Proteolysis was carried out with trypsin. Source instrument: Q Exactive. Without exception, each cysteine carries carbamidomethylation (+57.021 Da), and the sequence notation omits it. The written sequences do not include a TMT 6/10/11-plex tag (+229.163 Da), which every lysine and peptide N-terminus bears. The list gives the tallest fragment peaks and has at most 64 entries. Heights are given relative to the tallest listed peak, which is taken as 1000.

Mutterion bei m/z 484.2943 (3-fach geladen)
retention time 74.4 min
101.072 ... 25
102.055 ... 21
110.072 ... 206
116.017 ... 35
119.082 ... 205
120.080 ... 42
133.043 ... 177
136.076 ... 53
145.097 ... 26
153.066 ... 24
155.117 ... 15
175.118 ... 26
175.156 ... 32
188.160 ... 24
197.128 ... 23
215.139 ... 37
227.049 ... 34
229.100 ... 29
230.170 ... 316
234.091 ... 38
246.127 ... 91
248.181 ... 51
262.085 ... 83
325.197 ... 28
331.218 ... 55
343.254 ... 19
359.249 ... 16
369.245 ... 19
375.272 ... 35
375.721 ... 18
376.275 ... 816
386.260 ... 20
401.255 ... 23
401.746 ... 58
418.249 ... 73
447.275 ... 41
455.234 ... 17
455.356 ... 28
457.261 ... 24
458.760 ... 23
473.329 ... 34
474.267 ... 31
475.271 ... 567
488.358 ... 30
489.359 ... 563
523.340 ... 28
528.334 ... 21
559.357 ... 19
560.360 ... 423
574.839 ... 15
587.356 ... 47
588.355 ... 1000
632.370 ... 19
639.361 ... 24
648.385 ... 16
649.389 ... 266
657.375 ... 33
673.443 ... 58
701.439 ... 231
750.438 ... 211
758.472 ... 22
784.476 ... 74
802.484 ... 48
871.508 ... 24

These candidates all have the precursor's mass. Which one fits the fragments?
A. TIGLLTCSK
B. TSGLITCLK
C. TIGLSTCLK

The peptide is TSGLITCLK (B). b and y ion matches: 2 for A, 12 for B and 9 for C.

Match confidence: 99%
Peak labels: y1 at 376.275, y2 at 489.359, y3 at 649.389, y3^2+ at 325.197, y4 at 750.438, y4^2+ at 375.721, b1 at 331.218, b2 at 418.249, b3 at 475.271, b4 at 588.355, b5 at 701.439, b6 at 802.484, y1-NH3 at 359.249, y3-NH3 at 632.370, b3-H2O at 457.261, b6-H2O at 784.476, a3 at 447.275, a4 at 560.360, a5 at 673.443, int IT-H2O at 197.128, int IT at 215.139, int TC-CO at 234.091, int TC at 262.085, imm C(cam) at 133.043, cleaved tag at 230.170